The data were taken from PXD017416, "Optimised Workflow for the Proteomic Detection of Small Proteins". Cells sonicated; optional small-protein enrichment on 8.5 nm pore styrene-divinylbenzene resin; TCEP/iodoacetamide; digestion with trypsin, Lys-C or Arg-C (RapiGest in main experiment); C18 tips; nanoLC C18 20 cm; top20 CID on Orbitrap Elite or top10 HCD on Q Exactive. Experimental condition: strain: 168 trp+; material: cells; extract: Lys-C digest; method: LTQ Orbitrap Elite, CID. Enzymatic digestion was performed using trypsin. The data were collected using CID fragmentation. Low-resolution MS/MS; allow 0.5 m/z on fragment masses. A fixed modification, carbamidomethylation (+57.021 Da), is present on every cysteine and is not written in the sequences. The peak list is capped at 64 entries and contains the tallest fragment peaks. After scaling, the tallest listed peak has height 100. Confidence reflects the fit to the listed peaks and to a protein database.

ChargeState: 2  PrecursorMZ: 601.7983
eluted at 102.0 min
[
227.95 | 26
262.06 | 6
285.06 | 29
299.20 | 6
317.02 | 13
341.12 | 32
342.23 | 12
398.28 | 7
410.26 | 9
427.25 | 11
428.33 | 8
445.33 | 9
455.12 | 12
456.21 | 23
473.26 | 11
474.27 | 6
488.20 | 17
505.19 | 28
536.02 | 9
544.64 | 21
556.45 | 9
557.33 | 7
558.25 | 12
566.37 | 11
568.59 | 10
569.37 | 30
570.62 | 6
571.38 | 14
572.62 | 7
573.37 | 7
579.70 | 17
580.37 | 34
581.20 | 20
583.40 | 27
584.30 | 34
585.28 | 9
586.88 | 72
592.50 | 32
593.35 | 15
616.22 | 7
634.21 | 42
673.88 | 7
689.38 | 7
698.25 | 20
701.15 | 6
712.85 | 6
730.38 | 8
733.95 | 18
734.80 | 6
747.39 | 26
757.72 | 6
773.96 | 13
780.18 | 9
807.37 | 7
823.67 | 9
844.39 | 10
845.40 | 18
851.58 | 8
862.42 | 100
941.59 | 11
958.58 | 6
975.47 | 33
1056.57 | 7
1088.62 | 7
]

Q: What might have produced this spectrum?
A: [+43.0058]-ALIDIENEDK
Certainty: probable

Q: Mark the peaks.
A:
  262.06 y2
  505.19 y4
  634.21 y5
  747.39 y6
  862.42 y7
  975.47 y8
  1088.62 y9
  227.95 b2
  341.12 b3
  456.21 b4
  569.37 b5
  698.25 b6
  941.59 b8
  1056.57 b9
  616.22 y5-H2O
  730.38 y6-NH3
  844.39 y7-H2O
  845.40 y7-NH3
  488.20 y4-NH3 or y8 2+
  592.50 prec-H2O 2+